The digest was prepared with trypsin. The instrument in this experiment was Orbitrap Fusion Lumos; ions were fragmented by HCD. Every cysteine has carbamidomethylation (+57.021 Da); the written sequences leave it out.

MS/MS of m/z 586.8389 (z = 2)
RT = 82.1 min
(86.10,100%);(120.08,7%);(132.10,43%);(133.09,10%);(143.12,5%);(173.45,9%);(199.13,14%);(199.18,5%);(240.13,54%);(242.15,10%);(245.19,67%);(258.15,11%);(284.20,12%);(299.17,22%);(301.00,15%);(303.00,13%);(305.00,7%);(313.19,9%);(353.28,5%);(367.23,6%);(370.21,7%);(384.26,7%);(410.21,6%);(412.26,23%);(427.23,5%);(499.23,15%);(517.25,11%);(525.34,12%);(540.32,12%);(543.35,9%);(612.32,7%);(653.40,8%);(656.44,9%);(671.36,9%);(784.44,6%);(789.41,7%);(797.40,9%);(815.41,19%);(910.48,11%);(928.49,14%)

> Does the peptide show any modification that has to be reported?
No, none.

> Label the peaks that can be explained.
132.10 y1, 245.19 y2, 543.35 y5, 656.44 y6, 258.15 b3, 517.25 b6, 815.41 b9, 928.49 b10, 240.13 b3-H2O, 499.23 b6-H2O, 612.32 b7-H2O, 797.40 b9-H2O, 910.48 b10-H2O, 242.15 int(IQ), 284.20 int(GLL), 299.17 int(IQG), 313.19 int(AIQ), 370.21 int(GAIQ), 412.26 int(IQGL), 86.10 imm L/I

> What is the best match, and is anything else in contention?
GSLMGAIQGLLL
Estimated confidence: firm, 99%